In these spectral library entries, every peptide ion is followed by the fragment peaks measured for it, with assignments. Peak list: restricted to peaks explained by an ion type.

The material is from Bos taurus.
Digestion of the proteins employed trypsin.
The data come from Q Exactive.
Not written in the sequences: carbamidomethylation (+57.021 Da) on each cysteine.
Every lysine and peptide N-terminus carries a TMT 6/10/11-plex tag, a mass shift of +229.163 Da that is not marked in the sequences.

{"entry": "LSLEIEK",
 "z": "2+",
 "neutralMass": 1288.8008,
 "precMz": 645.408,
 "x": [102.055, 230.170, 315.259, 343.254, 376.275, 402.292, 430.286, 505.319, 515.374, 543.373, 618.403, 636.403, 672.413, 747.445, 785.497, 860.528, 914.538, 947.561],
 "I": [3, 100, 17, 22, 34, 3, 19, 14, 3, 8, 13, 6, 24, 10, 8, 5, 8, 18],
 "assignment": ["immonium E", "tag ion", "a1", "b1", "y1", "a2", "b2", "y2", "a3", "b3", "y3", "parent-H2O++", "b4", "y4", "b5", "y5", "b6", "y6"]}
Est. probability: 0.99

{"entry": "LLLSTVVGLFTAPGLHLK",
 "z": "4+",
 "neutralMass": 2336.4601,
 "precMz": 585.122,
 "x": [110.071, 120.081, 155.081, 230.170, 313.713, 315.258, 343.255, 370.250, 376.277, 405.223, 447.291, 456.337, 482.810, 489.360, 533.336, 569.421, 606.867, 626.418, 638.443, 656.453, 691.919, 739.492, 757.506, 796.527, 838.566, 856.565, 893.575, 1012.663],
 "I": [54, 84, 11, 34, 18, 9, 10, 18, 64, 12, 100, 28, 19, 41, 26, 31, 22, 37, 16, 13, 19, 45, 49, 11, 10, 25, 39, 14],
 "assignment": ["immonium H", "immonium F", "internal PG", "tag ion", "y3++", "a1", "b1", "y4++", "y1", "internal PGLH", "y6++", "b2", "y7++", "y2", "y8++", "b3", "y9++", "y3", "b4-H2O", "b4", "y11++", "y4", "b5", "y5", "b6-H2O", "b6", "y6", "b8"]}
Est. probability: 0.99

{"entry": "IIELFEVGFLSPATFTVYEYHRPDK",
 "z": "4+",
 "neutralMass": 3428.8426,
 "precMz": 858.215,
 "x": [102.055, 110.071, 120.080, 136.076, 169.097, 185.092, 201.123, 230.170, 270.145, 343.252, 376.275, 585.380, 588.353, 668.843, 698.465, 718.381, 768.898, 842.447, 845.532, 892.954, 974.576, 977.006, 1020.520, 1044.575, 1073.636, 1130.664],
 "I": [17, 10, 100, 27, 10, 7, 13, 27, 10, 6, 37, 15, 8, 8, 30, 8, 9, 12, 18, 8, 39, 36, 23, 6, 8, 27],
 "assignment": ["immonium E", "immonium H", "immonium F", "immonium Y", "internal PA", "internal SP", "internal LS", "tag ion", "internal PAT", "b1", "y1", "b3", "y3", "y8++", "b4", "y9++", "y10++", "y11++", "b5", "y12++", "b6", "y14++", "y15++", "y6", "b7", "b8"]}
Est. probability: 0.99

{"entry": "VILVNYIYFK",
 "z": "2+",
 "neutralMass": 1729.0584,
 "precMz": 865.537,
 "x": [120.081, 136.076, 230.170, 250.120, 278.115, 301.244, 329.239, 376.276, 391.200, 414.330, 442.323, 523.345, 555.406, 654.473, 686.407, 768.520, 799.496, 903.590, 931.585, 962.558, 1044.667, 1076.601, 1175.667, 1207.732, 1288.745, 1401.842],
 "I": [20, 25, 100, 4, 4, 28, 55, 48, 4, 7, 43, 16, 36, 18, 25, 18, 10, 4, 11, 7, 8, 12, 10, 4, 8, 8],
 "assignment": ["immonium F", "immonium Y", "tag ion", "internal NY-CO", "internal NY", "a1", "b1", "y1", "internal NYI", "a2", "b2", "y2", "b3", "b4", "y3", "b5", "y4", "a6", "b6", "y5", "b7", "y6", "y7", "b8", "y8", "y9"]}
Est. probability: 0.99

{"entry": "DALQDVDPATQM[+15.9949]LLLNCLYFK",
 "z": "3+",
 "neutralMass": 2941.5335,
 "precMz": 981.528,
 "x": [101.071, 120.081, 136.076, 141.102, 169.097, 213.086, 230.114, 230.170, 252.134, 270.144, 376.276, 388.164, 398.205, 523.346, 529.316, 657.377, 686.406, 772.404, 799.490, 871.472, 959.513, 986.500, 1073.567, 1154.591, 1186.655],
 "I": [15, 43, 40, 6, 20, 9, 12, 69, 31, 15, 96, 8, 15, 41, 9, 11, 44, 23, 23, 31, 14, 100, 34, 13, 15],
 "assignment": ["immonium Q", "immonium F", "immonium Y", "internal PA-CO", "internal PA", "internal DP", "internal TQ", "tag ion", "internal PAT-H2O", "internal PAT", "y1", "internal LNC", "internal PATQ", "y2", "b3", "b4", "y3", "b5", "y4", "b6", "y5", "b7", "y6", "b9", "y7"]}
Est. probability: 0.90